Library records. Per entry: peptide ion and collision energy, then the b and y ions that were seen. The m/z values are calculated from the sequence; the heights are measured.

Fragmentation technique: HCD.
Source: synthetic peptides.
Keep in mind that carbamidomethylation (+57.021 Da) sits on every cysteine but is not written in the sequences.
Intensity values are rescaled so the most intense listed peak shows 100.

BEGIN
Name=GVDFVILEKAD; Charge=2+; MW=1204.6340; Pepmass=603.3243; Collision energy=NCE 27
134.045 (11) <y1>
157.097 (30) <b2>
205.082 (11) <y2>
272.124 (53) <b3>
333.177 (36) <y3>
394.232 (1) <y7²⁺>
419.193 (47) <b4>
462.219 (34) <y4>
467.766 (1) <y8²⁺>
518.261 (35) <b5>
525.279 (3) <y9²⁺>
575.304 (55) <y5>
631.345 (15) <b6>
688.388 (100) <y6>
744.429 (5) <b7>
787.456 (37) <y7>
873.472 (7) <b8>
934.524 (14) <y8>
1049.551 (30) <y9>
1072.604 (6) <b10>
END

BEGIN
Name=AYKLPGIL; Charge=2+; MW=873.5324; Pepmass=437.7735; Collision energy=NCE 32
132.102 (100) <y1>
235.108 (8) <b2>
245.186 (11) <y2>
363.203 (9) <b3>
399.260 (69) <y4>
476.287 (46) <b4>
512.344 (7) <y5>
630.361 (63) <b6>
640.439 (26) <y6>
743.445 (14) <b7>
803.503 (5) <y7>
END

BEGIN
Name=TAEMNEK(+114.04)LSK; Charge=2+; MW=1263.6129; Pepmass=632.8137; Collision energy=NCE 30
147.113 (16) <y1>
173.092 (100) <b2>
234.145 (37) <y2>
302.135 (58) <b3>
347.229 (21) <y3>
416.730 (3) <y6²⁺>
433.175 (4) <b4>
482.250 (11) <y7²⁺>
546.771 (16) <y8²⁺>
582.290 (18) <y9²⁺>
589.367 (27) <y4>
676.261 (4) <b6>
718.409 (26) <y5>
832.452 (73) <y6>
918.399 (3) <b7>
963.493 (93) <y7>
1031.483 (5) <b8>
1092.535 (88) <y8>
1118.515 (3) <b9>
1163.573 (7) <y9>
END

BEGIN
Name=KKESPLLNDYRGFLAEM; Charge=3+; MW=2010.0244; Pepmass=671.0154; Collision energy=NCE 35
129.102 (37) <b2²⁺>
150.058 (100) <y1>
257.197 (11) <b2>
279.101 (10) <y2>
285.666 (2) <b5²⁺>
342.208 (5) <b6²⁺>
350.138 (2) <y3>
386.240 (8) <b3>
398.750 (4) <b7²⁺>
473.272 (10) <b4>
513.285 (2) <b9²⁺>
570.325 (2) <b5>
672.867 (2) <b11²⁺>
683.409 (9) <b6>
701.378 (6) <b12²⁺>
774.912 (33) <b13²⁺>
796.493 (5) <b7>
831.454 (33) <b14²⁺>
866.973 (47) <b15²⁺>
931.494 (26) <b16²⁺>
986.476 (4) <y8>
1025.563 (6) <b9>
1101.503 (3) <y9>
1215.546 (4) <y10>
END

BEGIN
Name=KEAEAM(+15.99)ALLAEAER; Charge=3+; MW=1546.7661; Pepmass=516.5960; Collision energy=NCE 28
175.119 (6) <y1>
288.143 (4) <y5²⁺>
304.162 (3) <y2>
338.652 (35) <b6²⁺>
344.685 (7) <y6²⁺>
374.171 (30) <b7²⁺>
375.199 (19) <y3>
401.227 (1) <y7²⁺>
430.713 (12) <b8²⁺>
458.225 (2) <b4>
487.255 (5) <b9²⁺>
504.241 (37) <y4>
522.773 (1) <b10²⁺>
529.262 (13) <b5>
575.278 (100) <y5>
676.297 (19) <b6>
688.362 (87) <y6>
747.334 (64) <b7>
801.446 (8) <y7>
860.418 (31) <b8>
872.484 (5) <y8>
973.502 (5) <b9>
END

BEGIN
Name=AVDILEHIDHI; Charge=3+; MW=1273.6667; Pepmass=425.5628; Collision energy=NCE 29
132.102 (6) <y1>
171.113 (40) <b2>
269.161 (18) <y2>
317.669 (18) <y5²⁺>
382.190 (16) <y6²⁺>
384.188 (11) <y3>
438.732 (39) <y7²⁺>
495.274 (18) <y8²⁺>
497.272 (20) <y4>
552.788 (100) <y9²⁺>
602.322 (9) <y10²⁺>
634.331 (31) <y5>
763.373 (38) <y6>
876.457 (43) <y7>
END

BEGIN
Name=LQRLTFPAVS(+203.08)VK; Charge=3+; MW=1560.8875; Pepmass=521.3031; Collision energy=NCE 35
147.113 (93) <y1>
242.150 (11) <b2>
246.181 (39) <y2>
380.229 (7) <b6²⁺>
398.251 (27) <b3>
428.756 (24) <b7²⁺>
464.274 (46) <b8²⁺>
511.335 (7) <b4>
513.808 (20) <b9²⁺>
612.383 (41) <b5>
759.451 (100) <b6>
803.451 (10) <y6>
856.504 (3) <b7>
927.541 (100) <b8>
1026.609 (51) <b9>
END

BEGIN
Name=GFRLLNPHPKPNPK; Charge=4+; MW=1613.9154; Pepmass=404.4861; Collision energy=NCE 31
147.113 (14) <y1>
181.103 (8) <b3²⁺>
205.097 (3) <b2>
228.134 (9) <y4²⁺>
237.645 (4) <b4²⁺>
244.166 (54) <y2>
273.161 (10) <y7³⁺>
305.512 (27) <y8³⁺>
340.708 (46) <y6²⁺>
351.208 (4) <b6²⁺>
358.208 (8) <y3>
361.198 (67) <b3>
399.735 (5) <b7²⁺>
409.238 (55) <y7²⁺>
455.261 (97) <y4>
457.764 (29) <y8²⁺>
468.264 (3) <b8²⁺>
470.949 (9) <y12³⁺>
474.282 (46) <b4>
490.277 (2) <b13³⁺>
514.785 (9) <y9²⁺>
519.972 (9) <y13³⁺>
580.838 (5) <b10²⁺>
583.356 (18) <y5>
587.366 (38) <b5>
680.409 (100) <y6>
686.386 (3) <b12²⁺>
701.409 (65) <b6>
798.462 (2) <b7>
817.468 (4) <y7>
935.521 (5) <b8>
END

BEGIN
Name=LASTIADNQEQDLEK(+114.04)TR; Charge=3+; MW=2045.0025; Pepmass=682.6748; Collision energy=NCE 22
175.119 (4) <y1>
185.128 (35) <b2>
272.160 (7) <b3>
276.167 (8) <y2>
373.208 (9) <b4>
380.719 (3) <y5²⁺>
438.233 (2) <y6²⁺>
486.292 (9) <b5>
502.262 (3) <y7²⁺>
518.305 (11) <y3>
557.329 (2) <b6>
566.783 (2) <y8²⁺>
630.813 (3) <y9²⁺>
647.347 (18) <y4>
687.834 (11) <y10²⁺>
745.348 (24) <y11²⁺>
760.431 (6) <y5>
780.866 (91) <y12²⁺>
837.408 (39) <y13²⁺>
875.458 (15) <y6>
887.932 (23) <y14²⁺>
931.448 (100) <y15²⁺>
966.966 (23) <y16²⁺>
1003.517 (10) <y7>
1043.500 (1) <b10>
1132.559 (6) <y8>
1260.618 (2) <y9>
1286.586 (2) <b12>
1374.661 (1) <y10>
1489.688 (1) <y11>
END